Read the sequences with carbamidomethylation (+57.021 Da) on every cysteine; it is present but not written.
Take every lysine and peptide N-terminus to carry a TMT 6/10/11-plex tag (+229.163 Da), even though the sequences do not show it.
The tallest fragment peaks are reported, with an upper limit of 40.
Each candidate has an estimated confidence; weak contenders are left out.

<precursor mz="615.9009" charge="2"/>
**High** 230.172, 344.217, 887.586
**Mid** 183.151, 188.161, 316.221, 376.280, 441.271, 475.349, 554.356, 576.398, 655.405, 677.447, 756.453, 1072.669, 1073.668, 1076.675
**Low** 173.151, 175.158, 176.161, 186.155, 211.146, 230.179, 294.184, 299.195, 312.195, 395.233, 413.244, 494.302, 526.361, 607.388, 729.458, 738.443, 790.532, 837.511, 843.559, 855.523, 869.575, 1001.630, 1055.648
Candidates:
1. NPLTTVK	confident
Molecular formula: C50[13C]8H101N11[15N]2O15 | Matched intensity: 81% | Cleavages seen: 6 of 6 | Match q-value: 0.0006 | Measured neutral mass: 1229.787 Da | Residues whose order the peaks leave open: none
Assignments:
376.280 → y1
475.349 → y2
576.398 → y3
677.447 → y4
790.532 → y5
887.586 → y6
344.217 → b1
441.271 → b2
554.356 → b3
655.405 → b4
756.453 → b5
855.523 → b6
869.575 → y6-H2O
738.443 → b5-H2O
837.511 → b6-H2O
316.221 → a1
526.361 → a3
607.388 → parent-NH3^2
183.151 → internal PL-CO
211.146 → internal PL
294.184 → internal PLT-H2O
312.195 → internal PLT
413.244 → internal PLTT
230.172 → cleaved tag

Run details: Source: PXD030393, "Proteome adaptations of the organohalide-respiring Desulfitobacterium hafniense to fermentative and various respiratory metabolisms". Source organism: Desulfitobacterium hafniense DCB-2. Recorded for this sample: strain: DCB-2; material: cells; extract: OFF-Gel peptide fraction; fraction: 12. Digestion enzyme: trypsin. Mass spectrometer Orbitrap Fusion Lumos, fragmentation HCD.